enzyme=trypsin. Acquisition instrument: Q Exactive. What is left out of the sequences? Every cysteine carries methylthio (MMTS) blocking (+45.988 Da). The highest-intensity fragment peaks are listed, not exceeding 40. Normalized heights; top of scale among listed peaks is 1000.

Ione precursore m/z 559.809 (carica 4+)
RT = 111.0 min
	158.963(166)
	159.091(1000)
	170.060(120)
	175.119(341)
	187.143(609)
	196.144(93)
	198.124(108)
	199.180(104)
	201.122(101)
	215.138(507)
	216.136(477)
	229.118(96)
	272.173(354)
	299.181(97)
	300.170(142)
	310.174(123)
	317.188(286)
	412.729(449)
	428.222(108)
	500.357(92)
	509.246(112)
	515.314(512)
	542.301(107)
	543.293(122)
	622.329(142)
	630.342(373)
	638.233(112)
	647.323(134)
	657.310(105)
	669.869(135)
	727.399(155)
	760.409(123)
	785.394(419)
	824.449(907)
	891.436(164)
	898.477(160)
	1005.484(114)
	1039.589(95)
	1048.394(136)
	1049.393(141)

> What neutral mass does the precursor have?
Take the m/z, subtract 1.00728, multiply what remains by 4, and you get 2235.207 Da.

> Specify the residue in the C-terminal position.
Lysine, K.

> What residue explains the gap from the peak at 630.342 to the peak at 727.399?
The gap is 97.057, which matches proline (P), residue mass 97.053.

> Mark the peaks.
y5 515.314, y6 630.342, y7 727.399, y8 824.449, y8++ 412.729, y10 1039.589, y12++ 669.869, b4 509.246, b5 622.329, b6 785.394, b7 898.477, internal-TI-CO 187.143, internal-SK-H2O 198.124, internal-LS 201.122, internal-TI 215.138, internal-SK 216.136, internal-DL 229.118, internal-LW-CO 272.173, internal-LW 300.170, imm(W) 159.091

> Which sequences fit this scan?
KHQDLYLWLSKPPN(deam)GPTIK
ID confidence: 98%

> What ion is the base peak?
m/z 159.091 is due to imm(W), that is, the immonium ion of tryptophan.

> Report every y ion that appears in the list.
y5, y6, y7, y8, y10 and y12.

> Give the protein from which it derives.
Ribosome biogenesis protein BRX1 (BRX1, Q08235), residues 93 to 111.